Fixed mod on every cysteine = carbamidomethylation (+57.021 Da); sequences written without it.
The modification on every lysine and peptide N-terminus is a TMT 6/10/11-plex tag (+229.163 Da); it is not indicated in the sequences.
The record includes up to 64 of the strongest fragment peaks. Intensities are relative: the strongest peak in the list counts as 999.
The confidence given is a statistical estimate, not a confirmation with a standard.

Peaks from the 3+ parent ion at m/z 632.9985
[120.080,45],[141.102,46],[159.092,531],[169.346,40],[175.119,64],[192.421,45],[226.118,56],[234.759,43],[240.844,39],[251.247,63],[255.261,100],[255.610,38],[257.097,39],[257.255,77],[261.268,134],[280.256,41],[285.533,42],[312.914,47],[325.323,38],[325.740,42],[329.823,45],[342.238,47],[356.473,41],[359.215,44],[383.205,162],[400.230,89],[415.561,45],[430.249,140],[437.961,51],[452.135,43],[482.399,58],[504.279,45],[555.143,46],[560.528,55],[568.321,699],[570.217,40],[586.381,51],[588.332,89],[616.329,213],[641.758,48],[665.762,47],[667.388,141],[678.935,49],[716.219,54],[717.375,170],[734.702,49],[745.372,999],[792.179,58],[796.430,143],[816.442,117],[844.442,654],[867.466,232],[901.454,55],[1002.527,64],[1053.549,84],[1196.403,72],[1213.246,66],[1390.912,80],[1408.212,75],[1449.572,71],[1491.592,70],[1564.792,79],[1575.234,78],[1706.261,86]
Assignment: EAWEVWAEVPAPQR
Posterior probability: 0.99
Modified residues: only the fixed ones
Precursor mass error: +0.2 ppm
Explained intensity: 64%
Cleavages seen: 11 of 13
Source protein: aldehyde dehydrogenase (NAD(+)) (MGAL_10B063889, A0A8B6H615)
Residues: 125-138
Measured neutral mass: 1895.974 Da
Residues whose order the peaks leave open: P10-A11, P12-Q13
Ion assignments:
[120.080,45] [none],[141.102,46] [none],[159.092,531] [imm. W],[169.346,40] [none],[175.119,64] [y1],[192.421,45] [none],[226.118,56] [int(PQ)],[234.759,43] [none],[240.844,39] [none],[251.247,63] [none],[255.261,100] [none],[255.610,38] [none],[257.097,39] [none],[257.255,77] [none],[261.268,134] [none],[280.256,41] [none],[285.533,42] [none],[312.914,47] [none],[325.323,38] [none],[325.740,42] [none],[329.823,45] [none],[342.238,47] [none],[356.473,41] [none],[359.215,44] [b1],[383.205,162] [y3-NH3],[400.230,89] [y3],[415.561,45] [none],[430.249,140] [b2],[437.961,51] [none],[452.135,43] [none],[482.399,58] [none],[504.279,45] [none],[555.143,46] [none],[560.528,55] [none],[568.321,699] [y5],[570.217,40] [none],[586.381,51] [none],[588.332,89] [a3],[616.329,213] [b3],[641.758,48] [none],[665.762,47] [none],[667.388,141] [y6],[678.935,49] [none],[716.219,54] [none],[717.375,170] [a4],[734.702,49] [none],[745.372,999] [b4],[792.179,58] [none],[796.430,143] [y7],[816.442,117] [a5],[844.442,654] [b5],[867.466,232] [y8],[901.454,55] [none],[1002.527,64] [none],[1053.549,84] [y9],[1196.403,72] [none],[1213.246,66] [none],[1390.912,80] [none],[1408.212,75] [none],[1449.572,71] [none],[1491.592,70] [none],[1564.792,79] [none],[1575.234,78] [none],[1706.261,86] [none]

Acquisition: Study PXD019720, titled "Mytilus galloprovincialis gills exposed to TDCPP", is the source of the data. The sample was prepared from Mytilus galloprovincialis. Sample conditions: run type: fraction series; material: gills; mixed conditions: control, solvent control (acetone) and TDCPP 10 µg/L at 7 and 28 days; extract: high pH reversed-phase peptide fraction; fraction: fraction 4. Proteolysis was carried out with trypsin. The peptides were measured on LTQ Orbitrap Elite.